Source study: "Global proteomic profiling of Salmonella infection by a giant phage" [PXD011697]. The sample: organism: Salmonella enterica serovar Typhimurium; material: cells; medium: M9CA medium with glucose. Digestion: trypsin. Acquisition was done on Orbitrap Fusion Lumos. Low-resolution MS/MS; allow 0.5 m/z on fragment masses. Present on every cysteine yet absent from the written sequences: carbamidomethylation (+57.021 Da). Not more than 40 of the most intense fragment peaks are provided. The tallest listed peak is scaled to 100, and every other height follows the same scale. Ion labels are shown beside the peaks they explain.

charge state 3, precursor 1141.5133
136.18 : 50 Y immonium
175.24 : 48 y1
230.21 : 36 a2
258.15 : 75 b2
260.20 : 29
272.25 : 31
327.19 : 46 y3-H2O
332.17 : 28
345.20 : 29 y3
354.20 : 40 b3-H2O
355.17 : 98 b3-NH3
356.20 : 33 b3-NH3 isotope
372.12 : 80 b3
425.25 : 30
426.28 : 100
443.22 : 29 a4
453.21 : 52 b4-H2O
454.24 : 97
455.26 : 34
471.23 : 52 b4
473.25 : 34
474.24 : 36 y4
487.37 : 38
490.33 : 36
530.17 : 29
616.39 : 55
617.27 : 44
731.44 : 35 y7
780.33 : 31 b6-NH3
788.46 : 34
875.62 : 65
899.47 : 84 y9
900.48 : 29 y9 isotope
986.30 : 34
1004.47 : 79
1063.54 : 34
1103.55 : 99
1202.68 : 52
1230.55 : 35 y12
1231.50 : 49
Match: QENVYYYITTLNENYHM[+15.9949]PAM[+31.9898]PAGAEEGIR (40%); alternatively another sequence or form (60%)